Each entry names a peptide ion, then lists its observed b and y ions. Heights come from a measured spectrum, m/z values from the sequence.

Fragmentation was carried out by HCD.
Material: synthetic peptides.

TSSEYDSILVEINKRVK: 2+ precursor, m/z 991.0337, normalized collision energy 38
-----
147.113=4 (y1)
189.087=32 (b2)
246.181=3 (y2)
276.119=7 (b3)
402.282=15 (y3)
405.162=14 (b4)
530.377=15 (y4)
549.853=2 (y9^2)
568.225=3 (b5)
644.420=24 (y5)
649.911=5 (y11^2)
683.252=3 (b6)
707.425=2 (y12^2)
757.504=42 (y6)
770.284=5 (b7)
883.368=2 (b8)
886.547=65 (y7)
985.615=70 (y8)
1098.699=100 (y9)
1211.783=23 (y10)
1298.815=47 (y11)
1413.842=36 (y12)
1576.906=16 (y13)
-----

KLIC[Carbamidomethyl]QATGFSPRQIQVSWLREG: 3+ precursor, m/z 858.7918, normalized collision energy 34
-----
242.186=18 (b2)
355.270=20 (b3)
361.183=5 (y3)
515.301=5 (b4)
660.346=5 (y5)
680.364=5 (b12^2)
734.905=14 (y12^2)
747.378=15 (y6)
778.421=13 (y13^2)
846.447=7 (y7)
872.466=6 (b8)
880.466=26 (y15^2)
930.989=45 (y16^2)
966.508=48 (y17^2)
974.505=8 (y8)
1030.537=40 (y18^2)
1087.589=9 (y9)
1110.553=100 (y19^2)
1167.095=54 (y20^2)
1223.637=25 (y21^2)
-----

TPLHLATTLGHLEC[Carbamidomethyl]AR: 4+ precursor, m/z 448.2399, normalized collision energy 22
-----
199.108=5 (b2)
281.671=7 (b5^2)
317.190=11 (b6^2)
324.660=2 (y5^2)
352.847=3 (y9^3)
381.549=2 (b11^3)
386.529=2 (y10^3)
393.190=2 (y6^2)
421.701=8 (y7^2)
447.903=12 (y12^3)
449.251=15 (b4)
478.243=15 (y8^2)
493.589=14 (y13^3)
528.766=22 (y9^2)
531.284=36 (y14^3)
535.229=8 (y4)
562.335=5 (b5)
563.635=100 (y15^3)
579.290=46 (y10^2)
614.809=22 (y11^2)
633.372=5 (b6)
648.313=10 (y5)
671.351=7 (y12^2)
734.420=2 (b7)
739.880=3 (y13^2)
-----

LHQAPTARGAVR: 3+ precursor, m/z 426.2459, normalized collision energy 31
-----
175.119=5 (y1)
251.150=25 (b2)
315.196=1 (y6^2)
379.209=4 (b3)
402.246=3 (y4)
414.246=10 (y8^2)
449.764=33 (y9^2)
502.275=1 (b10^2)
513.794=100 (y10^2)
551.809=1 (b11^2)
582.323=8 (y11^2)
827.485=1 (y8)
-----